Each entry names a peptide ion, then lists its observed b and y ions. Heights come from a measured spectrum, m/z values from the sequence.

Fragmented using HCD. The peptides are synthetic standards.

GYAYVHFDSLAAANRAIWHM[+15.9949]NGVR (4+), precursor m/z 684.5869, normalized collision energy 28
685.349 999 (y11++)
728.029 135 (y19+++)
839.085 118 (y22+++)
815.406 60 (y21+++)
292.129 58 (b3+)
221.092 57 (b2+)
761.052 53 (y20+++)
791.905 53 (y14++)
756.386 41 (y13++)
682.343 37 (y18+++)
592.287 26 (y5+)
455.193 24 (b4+)
729.346 24 (y6+)
1023.010 21 (y18++)
546.267 21 (b15+++)
528.272 19 (y14+++)
720.867 18 (y12++)
910.958 17 (b17++)
554.261 16 (b5+)
691.320 16 (b6+)
949.476 15 (y17++)
445.252 15 (y4+)
715.354 14 (b19+++)
365.177 12 (y6++)
1003.997 12 (b18++)
594.978 11 (y16+++)
891.963 11 (y16++)
504.593 10 (y13+++)
633.320 10 (y17+++)
175.119 10 (y1+)
764.365 9 (b20+++)
848.447 7 (y15++)
1040.447 7 (b9+)
818.897 7 (b15++)
838.388 7 (b7+)
565.967 6 (y15+++)
1153.531 5 (b10+)
577.269 4 (b10++)
458.216 3 (y7++)

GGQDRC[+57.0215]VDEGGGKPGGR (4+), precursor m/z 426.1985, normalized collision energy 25
465.225 999 (y10++)
343.191 946 (y8++)
487.228 868 (y14+++)
386.215 786 (y4+)
407.712 501 (y9++)
529.915 396 (y15+++)
314.680 176 (y7++)
448.886 170 (y13+++)
193.611 161 (y4++)
674.267 153 (b6+)
444.685 132 (b8++)
115.050 129 (b2+)
888.363 113 (b8+)
548.922 85 (y16+++)
514.760 76 (y11++)
289.162 68 (y3+)
337.637 61 (b6++)
175.119 45 (y1+)

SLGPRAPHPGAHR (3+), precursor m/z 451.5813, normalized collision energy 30
269.148 999 (y5++)
537.289 977 (y5+)
576.810 591 (y11++)
816.448 572 (b8+)
440.236 426 (y4+)
175.119 263 (y1+)
582.336 206 (b6+)
408.727 149 (b8++)
201.123 120 (b2+)
548.300 110 (y10++)
291.672 88 (b6++)
383.215 65 (y3+)
312.178 56 (y2+)
340.198 51 (b7++)
771.401 28 (y7+)
521.283 26 (b11++)

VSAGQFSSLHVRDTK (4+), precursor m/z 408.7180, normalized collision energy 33
248.160 999 (y2+)
521.786 887 (y9++)
755.416 774 (y6+)
378.212 632 (y6++)
595.320 589 (y10++)
618.357 577 (y5+)
478.270 503 (y8++)
147.113 370 (y1+)
687.860 362 (y12++)
519.289 335 (y4+)
187.108 320 (b2+)
434.754 204 (y7++)
868.500 185 (y7+)
955.532 177 (y8+)
1042.564 166 (y9+)
443.225 160 (b5+)
315.166 124 (b4+)
1189.632 90 (y10+)
397.216 76 (y10+++)
363.187 66 (y3+)
258.145 51 (b3+)
557.288 46 (b11++)
659.349 43 (y11++)
348.193 36 (y9+++)
319.182 24 (y8+++)

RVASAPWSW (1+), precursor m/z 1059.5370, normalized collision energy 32
575.261 999 (y4+)
485.283 660 (b5+)
855.447 618 (b8+)
414.246 301 (b4+)
256.177 238 (b2+)
327.214 150 (b3+)
478.208 138 (y3+)
768.415 136 (b7+)
646.298 131 (y5+)
205.097 120 (y1+)

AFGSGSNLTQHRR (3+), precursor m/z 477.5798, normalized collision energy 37
606.813 999 (y11++)
680.347 206 (y12++)
175.119 199 (y1+)
578.302 177 (y10++)
534.786 128 (y9++)
219.113 109 (b2+)
506.276 46 (y8++)
405.738 32 (y6++)
462.760 27 (y7++)
276.134 22 (b3+)
697.385 20 (y5+)
349.196 14 (y5++)
596.338 13 (y4+)
468.279 13 (y3+)
331.220 8 (y2+)
298.672 7 (y4++)
924.512 5 (y7+)
363.166 5 (b4+)

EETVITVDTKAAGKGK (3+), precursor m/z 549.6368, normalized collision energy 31
594.851 999 (y12++)
538.309 855 (y11++)
694.909 210 (y14++)
644.385 170 (y13++)
487.785 156 (y10++)
531.325 113 (y6+)
438.251 100 (y9++)
875.495 99 (y9+)
380.737 98 (y8++)
259.092 98 (b2+)
204.134 71 (y2+)
760.468 53 (y8+)
974.563 53 (y10+)
1075.611 51 (y11+)
460.288 39 (y5+)
360.140 34 (b3+)
659.420 32 (y7+)
389.251 30 (y4+)
147.113 26 (y1+)
1188.695 16 (y12+)
759.430 16 (y15++)
330.214 11 (y7++)
459.209 10 (b4+)
332.229 8 (y3+)
572.293 4 (b5+)

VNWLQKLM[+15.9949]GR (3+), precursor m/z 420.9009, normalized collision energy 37
492.260 999 (y4+)
620.355 953 (y5+)
748.413 683 (y6+)
232.140 648 (y2+)
214.119 627 (b2+)
379.176 558 (y3+)
175.119 350 (y1+)
861.497 301 (y7+)
310.681 255 (y5++)
431.252 248 (y7++)
374.710 115 (y6++)
400.198 67 (b3+)
524.292 61 (y8++)
246.634 28 (y4++)
385.221 24 (b6++)

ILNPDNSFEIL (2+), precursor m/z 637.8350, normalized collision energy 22
1030.484 999 (b9+)
245.186 314 (y2+)
132.102 242 (y1+)
1143.568 198 (b10+)
901.441 94 (b8+)
934.452 92 (y8+)
227.175 85 (b2+)
341.218 66 (b3+)
754.373 49 (b7+)

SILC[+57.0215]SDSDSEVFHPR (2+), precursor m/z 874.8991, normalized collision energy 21
774.841 999 (y13++)
272.172 769 (y2+)
1477.626 548 (b13+)
718.299 413 (y12++)
409.231 352 (y3+)
1275.560 279 (y11+)
201.123 200 (b2+)
1435.591 199 (y12+)
1188.528 177 (y10+)
556.299 170 (y4+)
871.442 162 (y7+)
1073.501 135 (y9+)
474.238 111 (b4+)
655.367 111 (y5+)
878.356 105 (b8+)
831.383 89 (y14++)
676.297 84 (b6+)
314.207 82 (b3+)
1193.499 81 (b11+)